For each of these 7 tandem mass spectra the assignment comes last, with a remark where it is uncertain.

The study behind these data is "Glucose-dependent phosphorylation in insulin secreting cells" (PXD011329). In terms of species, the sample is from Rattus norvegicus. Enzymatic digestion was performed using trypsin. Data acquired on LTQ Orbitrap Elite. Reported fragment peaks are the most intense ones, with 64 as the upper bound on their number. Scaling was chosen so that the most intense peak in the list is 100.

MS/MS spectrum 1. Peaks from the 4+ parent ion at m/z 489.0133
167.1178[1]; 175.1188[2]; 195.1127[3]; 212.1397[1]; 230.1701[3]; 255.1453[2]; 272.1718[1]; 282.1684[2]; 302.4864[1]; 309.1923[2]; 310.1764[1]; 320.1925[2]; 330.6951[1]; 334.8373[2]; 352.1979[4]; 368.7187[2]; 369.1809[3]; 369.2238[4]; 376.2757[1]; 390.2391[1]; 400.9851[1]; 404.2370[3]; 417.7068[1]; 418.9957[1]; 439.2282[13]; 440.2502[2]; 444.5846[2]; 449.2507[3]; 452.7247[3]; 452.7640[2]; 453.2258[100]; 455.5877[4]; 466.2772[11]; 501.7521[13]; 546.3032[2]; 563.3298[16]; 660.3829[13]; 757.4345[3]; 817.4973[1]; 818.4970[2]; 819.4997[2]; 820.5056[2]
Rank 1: (+229.16)-RS(+79.97)PSPAPPPPPPPPPR
Confidence: 0.50
Next best: (+229.16)-RSPS(+79.97)PAPPPPPPPPPR (0.45)
Peak labels, taking the likeliest candidate:
m/z 167.1178: int. PP-CO
m/z 175.1188: y1
m/z 195.1127: int. PP
m/z 230.1701: intact tag
m/z 255.1453: y2-NH3
m/z 272.1718: y2
m/z 282.1684: y5^2
m/z 320.1925: b4-H3PO4^2
m/z 330.6951: y6^2
m/z 352.1979: y3-NH3
m/z 368.7187: b5-H3PO4^2
m/z 369.1809: b4^2
m/z 369.2238: y3
m/z 404.2370: b6-H3PO4^2
m/z 417.7068: b5^2
m/z 449.2507: y4-NH3
m/z 452.7640: b7-H3PO4^2
m/z 453.2258: b6^2
m/z 466.2772: y4
m/z 501.7521: b7^2
m/z 546.3032: y5-NH3
m/z 563.3298: y5
m/z 660.3829: y6
m/z 757.4345: y7

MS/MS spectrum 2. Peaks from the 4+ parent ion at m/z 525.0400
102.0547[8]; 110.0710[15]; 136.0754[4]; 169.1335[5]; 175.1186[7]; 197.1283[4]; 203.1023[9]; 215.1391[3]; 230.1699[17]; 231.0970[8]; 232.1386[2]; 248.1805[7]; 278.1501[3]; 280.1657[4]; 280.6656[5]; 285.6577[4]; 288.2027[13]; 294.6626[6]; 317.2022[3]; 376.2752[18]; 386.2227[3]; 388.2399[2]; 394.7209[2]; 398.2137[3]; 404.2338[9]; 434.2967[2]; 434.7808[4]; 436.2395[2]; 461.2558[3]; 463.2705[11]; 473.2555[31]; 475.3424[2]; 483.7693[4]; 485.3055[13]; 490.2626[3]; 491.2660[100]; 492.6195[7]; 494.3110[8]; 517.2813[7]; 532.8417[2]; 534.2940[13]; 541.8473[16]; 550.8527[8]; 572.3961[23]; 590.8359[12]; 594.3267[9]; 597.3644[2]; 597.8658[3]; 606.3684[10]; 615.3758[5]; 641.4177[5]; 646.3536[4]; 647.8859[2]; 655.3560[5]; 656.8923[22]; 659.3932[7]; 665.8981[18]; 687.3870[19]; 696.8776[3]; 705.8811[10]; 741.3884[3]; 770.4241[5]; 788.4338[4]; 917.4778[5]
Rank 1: (+229.16)-SSSPVTELTARS(+79.97)PVK(+229.16)
Confidence: 0.99
Peak labels:
m/z 102.0547: immonium E
m/z 169.1335: int. PV-CO
m/z 197.1283: int. PV
m/z 203.1023: int. TE-CO
m/z 215.1391: int. LT
m/z 230.1699: intact tag
m/z 231.0970: int. TE
m/z 317.2022: b1
m/z 376.2752: y1
m/z 386.2227: b2-H2O
m/z 404.2338: b2
m/z 434.7808: y6-H3PO4^2
m/z 463.2705: a3
m/z 473.2555: b3-H2O
m/z 475.3424: y2
m/z 483.7693: y6^2
m/z 485.3055: y7-H3PO4^2
m/z 491.2660: b3
m/z 534.2940: y7^2
m/z 541.8473: y8-H3PO4^2
m/z 572.3961: y3
m/z 590.8359: y8^2
m/z 606.3684: y9-H3PO4^2
m/z 641.4177: y4-H3PO4
m/z 646.3536: y9-H2O^2
m/z 655.3560: y9^2
m/z 656.8923: y10-H3PO4^2
m/z 659.3932: a5
m/z 687.3870: b5
m/z 696.8776: y10-H2O^2
m/z 705.8811: y10^2
m/z 770.4241: b6-H2O
m/z 788.4338: b6
m/z 917.4778: b7

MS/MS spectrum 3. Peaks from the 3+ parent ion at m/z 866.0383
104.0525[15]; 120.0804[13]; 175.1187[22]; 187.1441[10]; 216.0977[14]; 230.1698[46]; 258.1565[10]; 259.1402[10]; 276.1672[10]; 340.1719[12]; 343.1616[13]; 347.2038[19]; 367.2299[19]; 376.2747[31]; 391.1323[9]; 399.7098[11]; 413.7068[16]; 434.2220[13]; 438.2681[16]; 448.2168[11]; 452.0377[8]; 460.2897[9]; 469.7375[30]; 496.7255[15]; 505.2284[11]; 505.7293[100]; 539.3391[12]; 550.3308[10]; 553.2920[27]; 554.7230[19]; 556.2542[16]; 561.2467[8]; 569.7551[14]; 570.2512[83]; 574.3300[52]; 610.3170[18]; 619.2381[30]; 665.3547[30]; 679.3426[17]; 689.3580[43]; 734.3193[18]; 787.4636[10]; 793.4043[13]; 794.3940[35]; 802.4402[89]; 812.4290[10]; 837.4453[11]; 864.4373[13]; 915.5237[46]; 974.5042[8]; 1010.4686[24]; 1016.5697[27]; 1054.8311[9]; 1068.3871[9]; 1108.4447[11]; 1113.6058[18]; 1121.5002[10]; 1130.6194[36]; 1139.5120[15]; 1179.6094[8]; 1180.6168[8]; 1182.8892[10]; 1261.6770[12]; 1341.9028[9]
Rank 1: (+229.16)-HADGS(+79.97)FS(+79.97)DEMNTILDNLATR
Confidence: 0.99
Peak labels:
m/z 104.0525: immonium M
m/z 120.0804: immonium F
m/z 175.1187: y1
m/z 216.0977: int. NT
m/z 230.1698: intact tag
m/z 258.1565: y2-H2O
m/z 259.1402: y2-NH3
m/z 276.1672: y2
m/z 340.1719: b5-H3PO4^2
m/z 343.1616: int. LDN
m/z 347.2038: y3
m/z 367.2299: b1
m/z 413.7068: b6-H3PO4^2
m/z 438.2681: b2
m/z 460.2897: y4
m/z 553.2920: b3
m/z 554.7230: b8-H3PO4^2
m/z 574.3300: y5
m/z 610.3170: b4
m/z 619.2381: b9-H3PO4^2
m/z 679.3426: b5-H3PO4
m/z 689.3580: y6
m/z 802.4402: y7
m/z 915.5237: y8
m/z 1016.5697: y9
m/z 1108.4447: b8-H3PO4
m/z 1113.6058: y10-NH3
m/z 1130.6194: y10
m/z 1261.6770: y11

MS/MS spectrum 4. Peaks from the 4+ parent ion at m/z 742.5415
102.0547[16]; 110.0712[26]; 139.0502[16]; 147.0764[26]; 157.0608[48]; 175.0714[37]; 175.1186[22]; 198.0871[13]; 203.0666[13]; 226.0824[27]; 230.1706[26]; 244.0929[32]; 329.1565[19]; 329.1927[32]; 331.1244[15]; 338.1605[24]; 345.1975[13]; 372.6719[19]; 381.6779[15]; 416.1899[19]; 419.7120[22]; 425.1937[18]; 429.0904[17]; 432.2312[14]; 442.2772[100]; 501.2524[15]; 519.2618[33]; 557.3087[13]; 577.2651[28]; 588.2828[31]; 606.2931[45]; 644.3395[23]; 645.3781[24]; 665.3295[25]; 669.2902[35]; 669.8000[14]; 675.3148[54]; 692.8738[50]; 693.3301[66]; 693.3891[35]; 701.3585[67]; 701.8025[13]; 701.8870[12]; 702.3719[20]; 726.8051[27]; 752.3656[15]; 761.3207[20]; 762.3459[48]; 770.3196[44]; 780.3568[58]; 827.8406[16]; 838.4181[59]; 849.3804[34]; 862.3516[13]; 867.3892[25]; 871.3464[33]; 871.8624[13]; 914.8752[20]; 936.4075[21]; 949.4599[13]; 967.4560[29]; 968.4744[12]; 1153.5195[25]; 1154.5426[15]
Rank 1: (+229.16)-DSSSSSSSSSSDSDS(+79.97)DGEEHGSDIGPR
Confidence: 0.98
Peak labels:
m/z 102.0547: immonium E
m/z 110.0712: immonium H
m/z 147.0764: int. SS-CO
m/z 157.0608: int. SS-H2O
m/z 175.0714: int. SS
m/z 175.1186: y1
m/z 203.0666: int. SD
m/z 230.1706: intact tag
m/z 329.1927: y3
m/z 345.1975: b1
m/z 419.7120: y8^2
m/z 432.2312: b2
m/z 442.2772: y4
m/z 501.2524: b3-H2O
m/z 519.2618: b3
m/z 557.3087: y5
m/z 577.2651: y11^2
m/z 588.2828: b4-H2O
m/z 606.2931: b4
m/z 644.3395: y6
m/z 665.3295: a5
m/z 669.2902: y13-H3PO4^2
m/z 675.3148: b5-H2O
m/z 693.3301: b5
m/z 701.3585: y7
m/z 726.8051: y14-H3PO4^2
m/z 752.3656: a6
m/z 762.3459: b6-H2O
m/z 770.3196: y15-H3PO4^2
m/z 780.3568: b6
m/z 838.4181: y8
m/z 849.3804: b7-H2O
m/z 867.3892: b7
m/z 871.3464: y17-H3PO4^2
m/z 936.4075: b8-H2O
m/z 967.4560: y9
m/z 1153.5195: y11

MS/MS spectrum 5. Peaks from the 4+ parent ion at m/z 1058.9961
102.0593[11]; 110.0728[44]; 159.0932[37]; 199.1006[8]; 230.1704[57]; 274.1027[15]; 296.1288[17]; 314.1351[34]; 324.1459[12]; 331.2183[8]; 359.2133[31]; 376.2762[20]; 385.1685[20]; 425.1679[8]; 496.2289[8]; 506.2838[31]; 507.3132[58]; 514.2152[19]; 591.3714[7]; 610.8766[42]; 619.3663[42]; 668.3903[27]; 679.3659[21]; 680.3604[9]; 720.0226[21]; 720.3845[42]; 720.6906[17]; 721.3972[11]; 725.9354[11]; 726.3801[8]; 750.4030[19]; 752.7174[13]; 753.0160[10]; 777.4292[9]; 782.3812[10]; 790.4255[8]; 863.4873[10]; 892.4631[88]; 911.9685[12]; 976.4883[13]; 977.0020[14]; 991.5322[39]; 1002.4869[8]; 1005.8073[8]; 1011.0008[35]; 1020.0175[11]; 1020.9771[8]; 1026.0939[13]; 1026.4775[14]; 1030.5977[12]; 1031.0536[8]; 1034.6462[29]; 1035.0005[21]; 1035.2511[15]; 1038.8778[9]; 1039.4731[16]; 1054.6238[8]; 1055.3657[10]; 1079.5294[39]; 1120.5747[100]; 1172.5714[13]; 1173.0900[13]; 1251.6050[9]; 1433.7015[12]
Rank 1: (+229.16)-EFITGDVEPTDAESAWHS(+79.97)ENEEDDK(+229.16)LAGDMK(+229.16)
Confidence: 0.98
Peak labels:
m/z 110.0728: immonium H
m/z 159.0932: immonium W
m/z 230.1704: intact tag
m/z 274.1027: int. TGD
m/z 314.1351: int. PTD
m/z 324.1459: int. WH
m/z 331.2183: a1
m/z 359.2133: b1
m/z 376.2762: y1
m/z 506.2838: b2
m/z 507.3132: y2
m/z 514.2152: int. PTDAE
m/z 591.3714: a3
m/z 610.8766: y7^2
m/z 619.3663: b3
m/z 668.3903: y8^2
m/z 679.3659: y4
m/z 750.4030: y5
m/z 777.4292: b5
m/z 790.4255: y10^2
m/z 863.4873: y6
m/z 892.4631: b6
m/z 911.9685: y12^2
m/z 976.4883: y13^2
m/z 991.5322: b7
m/z 1011.0008: y14-H3PO4^2
m/z 1079.5294: y15-H3PO4^2
m/z 1120.5747: b8
m/z 1172.5714: y16-H3PO4^2
m/z 1251.6050: y18-H3PO4^2
m/z 1433.7015: b11

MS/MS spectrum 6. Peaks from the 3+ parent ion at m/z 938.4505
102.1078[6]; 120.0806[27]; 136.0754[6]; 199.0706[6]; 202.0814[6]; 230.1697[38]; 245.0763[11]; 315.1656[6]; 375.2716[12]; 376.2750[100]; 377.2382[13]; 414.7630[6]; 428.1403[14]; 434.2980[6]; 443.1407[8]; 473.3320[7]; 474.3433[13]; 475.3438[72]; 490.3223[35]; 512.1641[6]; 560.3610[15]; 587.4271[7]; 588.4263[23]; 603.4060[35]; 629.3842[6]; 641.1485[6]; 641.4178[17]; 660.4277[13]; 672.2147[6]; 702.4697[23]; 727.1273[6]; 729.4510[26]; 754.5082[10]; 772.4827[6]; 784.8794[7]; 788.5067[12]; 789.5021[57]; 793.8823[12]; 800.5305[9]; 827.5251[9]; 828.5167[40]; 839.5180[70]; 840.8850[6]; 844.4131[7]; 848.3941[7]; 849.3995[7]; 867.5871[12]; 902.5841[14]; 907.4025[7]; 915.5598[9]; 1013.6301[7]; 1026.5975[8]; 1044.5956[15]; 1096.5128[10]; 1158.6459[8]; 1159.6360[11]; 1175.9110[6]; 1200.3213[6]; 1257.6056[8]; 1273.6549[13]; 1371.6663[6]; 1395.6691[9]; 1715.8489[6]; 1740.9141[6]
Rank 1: (+229.16)-FIIGS(+79.97)VSEDNS(+79.97)EDEISNLVK(+229.16)
Confidence: 0.95
Peak labels:
m/z 120.0806: immonium F
m/z 202.0814: int. SN
m/z 230.1697: intact tag
m/z 245.0763: int. ED
m/z 315.1656: int. ISN
m/z 376.2750: y1
m/z 377.2382: b1
m/z 475.3438: y2
m/z 490.3223: b2
m/z 588.4263: y3
m/z 603.4060: b3
m/z 660.4277: b4
m/z 702.4697: y4
m/z 729.4510: b5-H3PO4
m/z 772.4827: y5-NH3
m/z 789.5021: y5
m/z 828.5167: b6-H3PO4
m/z 902.5841: y6
m/z 1044.5956: b8-H3PO4
m/z 1257.6056: b9
m/z 1273.6549: b10-H3PO4

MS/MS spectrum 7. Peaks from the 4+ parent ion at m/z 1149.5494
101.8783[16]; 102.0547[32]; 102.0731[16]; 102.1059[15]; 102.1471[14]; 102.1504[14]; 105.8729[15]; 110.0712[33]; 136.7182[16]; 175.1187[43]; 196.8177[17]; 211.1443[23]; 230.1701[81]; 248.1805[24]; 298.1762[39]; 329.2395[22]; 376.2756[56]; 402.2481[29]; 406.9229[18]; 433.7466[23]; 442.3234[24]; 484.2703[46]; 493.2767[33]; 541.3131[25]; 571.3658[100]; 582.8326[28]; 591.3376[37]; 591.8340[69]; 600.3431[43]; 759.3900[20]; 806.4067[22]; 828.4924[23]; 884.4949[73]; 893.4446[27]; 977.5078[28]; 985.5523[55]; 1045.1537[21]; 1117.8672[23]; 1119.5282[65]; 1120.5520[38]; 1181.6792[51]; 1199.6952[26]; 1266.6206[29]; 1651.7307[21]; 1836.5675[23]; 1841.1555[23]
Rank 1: (+229.16)-VLEPSETLTIVSETPTEVHPEPS(+79.97)PSTM(+15.99)DFPESSTTDVQR
Confidence: 0.40
Next best: (+229.16)-VLEPSETLTIVSET(+79.97)PTEVHPEPSPSTM(+15.99)DFPESSTTDVQR (0.15); (+229.16)-VLEPSETLTIVSETPTEVHPEPSPS(+79.97)TM(+15.99)DFPESSTTDVQR (0.15); (+229.16)-VLEPSETLTIVS(+79.97)ETPTEVHPEPSPSTM(+15.99)DFPESSTTDVQR (0.10)
Peak labels, taking the likeliest candidate:
m/z 102.0547: immonium E
m/z 110.0712: immonium H
m/z 175.1187: y1
m/z 230.1701: intact tag
m/z 329.2395: b1
m/z 402.2481: y3
m/z 442.3234: b2
m/z 571.3658: b3
m/z 806.4067: y7
m/z 884.4949: b6
m/z 893.4446: y8
m/z 985.5523: b7
m/z 1119.5282: y10
m/z 1181.6792: b9-H2O
m/z 1199.6952: b9
m/z 1266.6206: y11